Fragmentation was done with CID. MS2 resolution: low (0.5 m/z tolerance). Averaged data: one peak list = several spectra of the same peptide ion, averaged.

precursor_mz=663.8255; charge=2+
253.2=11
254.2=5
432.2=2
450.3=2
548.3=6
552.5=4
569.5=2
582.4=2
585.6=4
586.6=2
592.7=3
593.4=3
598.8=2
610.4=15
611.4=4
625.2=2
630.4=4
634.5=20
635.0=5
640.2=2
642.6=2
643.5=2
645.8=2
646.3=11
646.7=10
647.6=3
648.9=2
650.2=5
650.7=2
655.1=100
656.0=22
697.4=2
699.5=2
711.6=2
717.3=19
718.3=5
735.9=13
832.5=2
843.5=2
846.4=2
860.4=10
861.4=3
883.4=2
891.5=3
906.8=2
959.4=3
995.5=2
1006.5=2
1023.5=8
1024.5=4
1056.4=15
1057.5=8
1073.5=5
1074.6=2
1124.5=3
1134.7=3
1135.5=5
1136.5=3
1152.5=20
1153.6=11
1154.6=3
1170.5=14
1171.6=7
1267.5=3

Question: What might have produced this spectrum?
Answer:
1) RPNLESYYER 99%

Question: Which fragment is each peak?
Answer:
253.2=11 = ?
254.2=5 = b2
432.2=2 = ?
450.3=2 = ?
548.3=6 = ?
552.5=4 = ?
569.5=2 = ?
582.4=2 = ?
585.6=4 = ?
586.6=2 = ?
592.7=3 = ?
593.4=3 = b5-NH3
598.8=2 = ?
610.4=15 = b5
611.4=4 = b5 isotope
625.2=2 = ?
630.4=4 = y4
634.5=20 = ?
635.0=5 = ?
640.2=2 = ?
642.6=2 = ?
643.5=2 = ?
645.8=2 = ?
646.3=11 = ?
646.7=10 = ?
647.6=3 = ?
648.9=2 = ?
650.2=5 = ?
650.7=2 = ?
655.1=100 = parent-H2O(2+)
656.0=22 = ?
697.4=2 = b6
699.5=2 = ?
711.6=2 = ?
717.3=19 = y5
718.3=5 = y5 isotope
735.9=13 = ?
832.5=2 = a7
843.5=2 = b7-NH3
846.4=2 = y6
860.4=10 = b7
861.4=3 = b7 isotope
883.4=2 = ?
891.5=3 = ?
906.8=2 = ?
959.4=3 = y7
995.5=2 = ?
1006.5=2 = b8-NH3
1023.5=8 = b8
1024.5=4 = b8 isotope
1056.4=15 = y8-NH3
1057.5=8 = y8-NH3 isotope
1073.5=5 = y8
1074.6=2 = y8 isotope
1124.5=3 = a9
1134.7=3 = ?
1135.5=5 = b9-NH3
1136.5=3 = b9-NH3 isotope
1152.5=20 = b9
1153.6=11 = b9 isotope
1154.6=3 = ?
1170.5=14 = y9
1171.6=7 = y9 isotope
1267.5=3 = ?

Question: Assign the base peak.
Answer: The identity of the m/z 655.1 peak is parent-H2O(2+): the whole peptide after loss of water.

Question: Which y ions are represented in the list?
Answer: y4, y5, y6, y7, y8 and y9.

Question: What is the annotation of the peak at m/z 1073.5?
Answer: That's y8 at m/z 1073.5, in other words the last 8 residues (NLESYYER), charge 1+.

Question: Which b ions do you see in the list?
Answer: b2, b5, b6, b7, b8 and b9.